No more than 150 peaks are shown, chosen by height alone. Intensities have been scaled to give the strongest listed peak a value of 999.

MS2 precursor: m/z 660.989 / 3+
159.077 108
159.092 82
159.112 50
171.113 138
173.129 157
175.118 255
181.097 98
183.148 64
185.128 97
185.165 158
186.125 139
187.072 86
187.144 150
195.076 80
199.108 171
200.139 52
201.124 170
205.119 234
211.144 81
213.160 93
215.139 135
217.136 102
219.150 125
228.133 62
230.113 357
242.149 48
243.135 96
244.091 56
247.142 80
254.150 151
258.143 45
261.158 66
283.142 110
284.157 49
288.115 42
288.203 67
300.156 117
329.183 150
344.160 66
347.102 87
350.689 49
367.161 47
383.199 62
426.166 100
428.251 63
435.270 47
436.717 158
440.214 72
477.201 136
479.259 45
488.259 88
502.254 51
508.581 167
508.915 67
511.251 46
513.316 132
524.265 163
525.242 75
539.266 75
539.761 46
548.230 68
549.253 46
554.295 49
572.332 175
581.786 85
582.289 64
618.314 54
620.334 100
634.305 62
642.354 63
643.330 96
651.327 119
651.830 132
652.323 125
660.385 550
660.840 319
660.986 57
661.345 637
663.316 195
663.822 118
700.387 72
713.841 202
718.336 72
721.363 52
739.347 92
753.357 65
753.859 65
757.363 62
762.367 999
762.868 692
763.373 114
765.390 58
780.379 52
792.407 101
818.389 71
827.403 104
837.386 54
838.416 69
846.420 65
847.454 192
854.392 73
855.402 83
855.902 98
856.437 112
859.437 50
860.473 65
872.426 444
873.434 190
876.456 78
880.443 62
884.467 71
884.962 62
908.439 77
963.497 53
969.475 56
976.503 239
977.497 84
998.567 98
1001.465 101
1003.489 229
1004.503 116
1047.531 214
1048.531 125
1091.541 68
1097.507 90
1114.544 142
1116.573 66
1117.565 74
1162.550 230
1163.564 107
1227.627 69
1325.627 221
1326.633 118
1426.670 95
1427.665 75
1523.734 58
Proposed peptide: GTLGEPTYDAEFQHFLR (strong)
Modifications: none
Chemical formula: C90H129N23O28
Theoretical neutral mass: 1979.9377 Da
Intensity explained: 36%
Backbone bonds with an ion: 15 of 16
Neutral mass: 1979.945 Da
Stretches of unproven order: G1-T2
Ions assigned:
mz,ion
159.077,b2
175.118,y1
254.150,b3-H2O
288.203,y2
300.156,internal LGE
329.183,b4
435.270,y3
440.214,b5-H2O
477.201,internal PTYD
524.265,y8++
572.332,y4
581.786,y9++
582.289,y9++ 13C
660.986,prec+++
663.316,y10++
663.822,y10++ 13C
700.387,y5
713.841,y11++
753.357,y12-H2O++
753.859,y12-H2O++ 13C
762.367,y12++
762.868,y12++ 13C
763.373,y12++ 13C2
818.389,y13-NH3++
847.454,y6
855.402,y14++
855.902,y14++ 13C
976.503,y7
1047.531,y8
1048.531,y8 13C
1162.550,y9
1325.627,y10
1326.633,y10 13C
1426.670,y11
1427.665,y11 13C
1523.734,y12

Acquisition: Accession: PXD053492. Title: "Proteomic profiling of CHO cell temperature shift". This one is from Cricetulus griseus. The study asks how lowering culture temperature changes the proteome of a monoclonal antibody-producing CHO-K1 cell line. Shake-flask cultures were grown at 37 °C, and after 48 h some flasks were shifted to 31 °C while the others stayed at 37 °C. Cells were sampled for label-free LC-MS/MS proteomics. The sample: strain: CHO-K1 (monoclonal antibody producing); material: cells; medium: SFM-II; treatment: 37 °C (no shift). Peptides were generated by digestion with trypsin. The instrument in this experiment was Orbitrap Eclipse; ions were fragmented by HCD.